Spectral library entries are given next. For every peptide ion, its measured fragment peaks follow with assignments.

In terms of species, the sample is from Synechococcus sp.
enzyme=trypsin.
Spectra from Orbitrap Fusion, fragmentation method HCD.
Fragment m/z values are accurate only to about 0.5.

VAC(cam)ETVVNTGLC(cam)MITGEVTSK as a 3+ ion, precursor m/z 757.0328
1213.6 103
1127.5 96
1126.6 241
1125.5 527 = y10
1031.4 112 = b10
966.6 194 = y9 isotope
965.6 400 = y9
901.2 138
874.7 112
843.5 110
835.4 260 = y8 isotope
834.5 436 = y8
759.5 111 = b7
742.2 134
722.5 232 = y7 isotope
721.4 1000 = y7
703.4 115 = y7-H2O
661.5 120
660.3 194 = b6
645.5 99
642.4 310 = b6-H2O
621.4 100 = y6 isotope
620.4 594 = y6
618.5 102
561.2 198 = b5
543.2 176 = b5-H2O
507.4 150 = b10-H2O^2+
500.6 117
498.6 109
490.3 96
488.4 107
472.3 146
470.4 105
462.2 100
452.4 124
434.4 260 = y4
422.4 144
405.1 174
391.2 143
387.3 145
381.2 107
373.2 109
361.2 108
335.2 360 = y3
331.2 219 = b3
292.1 156
290.2 117
288.2 177
286.3 95
264.2 131
255.1 110
234.2 159 = y2
216.1 333
215.1 114
201.2 139
199.2 100
188.3 103
173.1 125
171.1 191 = b2
147.1 126 = y1
143.2 128 = a2
133.1 422
129.2 145
128.2 107
Certainty: high

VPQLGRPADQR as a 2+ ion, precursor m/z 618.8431
1089.5 31
1024.6 44 = y9-NH3 isotope
1023.5 58 = y9-NH3
1006.6 34
998.6 33
981.6 30
936.4 35
935.6 421 = b9 isotope
934.5 902 = b9
917.6 56 = b9-NH3
896.5 35 = y8-NH3 isotope
895.5 80 = y8-NH3
872.7 30
863.5 39
862.6 46
847.3 30
836.5 52
835.5 39
789.7 43
782.4 75 = y7-NH3
740.5 30
739.5 36
732.8 38
720.5 30 = a7
651.3 56 = b6
634.5 34
632.0 38
626.6 42
610.6 143
609.8 63
601.6 81
597.5 77
587.6 38 = y5 isotope
586.5 119 = y5
570.3 54
569.4 73
560.9 133
552.0 46
543.4 37
539.3 78
535.5 27
532.3 31
520.4 58
517.5 43
504.3 42
495.1 39
482.2 32
438.4 29 = b4
418.3 30 = y3
339.0 46
325.0 32
304.3 127
303.2 1000 = y2
286.2 93 = y2-NH3
285.2 38
263.0 29
249.2 30
244.0 29
226.2 88
197.1 52 = b2
175.1 122 = y1
169.3 37
130.3 30
129.1 73
Certainty: high

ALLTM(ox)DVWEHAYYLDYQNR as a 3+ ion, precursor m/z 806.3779
1472.7 141
1343.7 457 = y10 isotope
1342.6 450 = y10
1303.7 184
1239.7 191
1232.5 127
1206.7 353 = y9 isotope
1205.6 444 = y9
1168.6 167
1135.6 408 = y8 isotope
1134.5 646 = y8
1108.8 160
1061.1 148
1060.1 122
1039.6 156
1010.2 146 = y15^2+
972.5 207 = y7 isotope
971.5 408 = y7
956.4 209
944.8 135
926.8 129
887.1 138
829.2 222
828.4 144
809.5 205
808.5 263 = y6
774.9 137
757.4 306
696.2 137 = y5 isotope
695.3 288 = y5
683.2 112
672.0 207 = y10^2+
662.8 108 = y10-H2O^2+
581.3 260 = y4 isotope
580.3 816 = y4
461.3 111
451.1 117
417.3 137 = y3
411.4 107
399.4 112 = b4
381.2 126 = b4-H2O
372.3 117
348.2 429 = y5^2+
332.2 108
314.2 277
310.3 118
298.2 117 = b3
286.2 130
247.2 140
215.2 264
211.3 144
209.3 119 = y3^2+
205.3 135
197.2 195
187.3 215
185.2 602 = b2
183.2 146
175.2 286 = y1
173.2 107
169.1 118
158.2 117
157.2 1000 = a2 or y1-H2O
136.2 183 = immonium Y
129.2 143
Certainty: fairly high